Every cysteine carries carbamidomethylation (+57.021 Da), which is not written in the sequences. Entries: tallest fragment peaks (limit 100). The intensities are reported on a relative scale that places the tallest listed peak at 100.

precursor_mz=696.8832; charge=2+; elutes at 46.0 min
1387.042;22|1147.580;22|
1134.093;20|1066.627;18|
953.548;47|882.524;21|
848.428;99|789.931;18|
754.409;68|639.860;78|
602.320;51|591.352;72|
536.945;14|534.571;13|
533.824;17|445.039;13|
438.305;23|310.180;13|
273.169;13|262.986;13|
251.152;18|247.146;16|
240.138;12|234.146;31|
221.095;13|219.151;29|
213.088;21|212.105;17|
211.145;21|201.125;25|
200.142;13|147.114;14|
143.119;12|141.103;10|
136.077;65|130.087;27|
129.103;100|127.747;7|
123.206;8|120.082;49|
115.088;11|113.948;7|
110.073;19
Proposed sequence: NPDLAKYPLFSK, 99%
Molecular formula: C66H101N15O18 | Theoretical neutral mass: 1391.7449 Da | Intensity explained: 57% | Bond coverage: 9 of 11 | Protein match: tRNA wybutosine-synthesizing protein 5 (TYW5, A2RUC4) | Protein's organism: Homo sapiens | Order not fixed by the main ion series: P8-F10
Identified fragments:
  147.114 y1
  234.146 y2
  591.352 y5
  754.409 y6
  882.524 y7
  953.548 y8
  1066.627 y9
  533.824 y9 2+
  639.860 y11 2+
  212.105 b2
  129.103 y1-H2O
  130.087 y1-NH3
  200.142 int(AK)
  211.145 int(PL)
  213.088 int(PD)
  120.082 imm. F
  136.077 imm. Y

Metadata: Organism: Homo sapiens. Fragmentation technique: HCD.